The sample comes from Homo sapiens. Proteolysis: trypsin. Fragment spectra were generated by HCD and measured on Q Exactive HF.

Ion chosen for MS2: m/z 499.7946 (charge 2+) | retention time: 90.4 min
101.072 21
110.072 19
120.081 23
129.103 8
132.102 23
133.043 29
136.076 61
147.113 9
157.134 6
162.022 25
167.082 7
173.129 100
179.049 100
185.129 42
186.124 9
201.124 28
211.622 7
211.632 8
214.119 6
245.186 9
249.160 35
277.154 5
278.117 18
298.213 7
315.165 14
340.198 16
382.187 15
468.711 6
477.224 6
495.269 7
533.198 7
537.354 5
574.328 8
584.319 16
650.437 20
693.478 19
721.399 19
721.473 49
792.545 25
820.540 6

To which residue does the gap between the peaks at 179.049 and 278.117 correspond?
A residue mass of 99.068, that of valine (V), matches the observed gap of 99.068.

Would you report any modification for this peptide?
Affirmative: carbamidomethylation on C9.

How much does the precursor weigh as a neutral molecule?
Mass (neutral) 997.575 Da, computed as (m/z − 1.00728) × 2.

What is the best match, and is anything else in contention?
GRLPLLAVC[+57.0215], firm

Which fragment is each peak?
imm(C(cam)): 133.043
y1: 179.049
y2: 278.117
int. LLA: 298.213
b5: 537.354
b6: 650.437
a7: 693.478
b7: 721.473
a8: 792.545
b8: 820.540

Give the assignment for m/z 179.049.
The signal at m/z 179.049 is annotated y1: the last residue (C), charge 1+.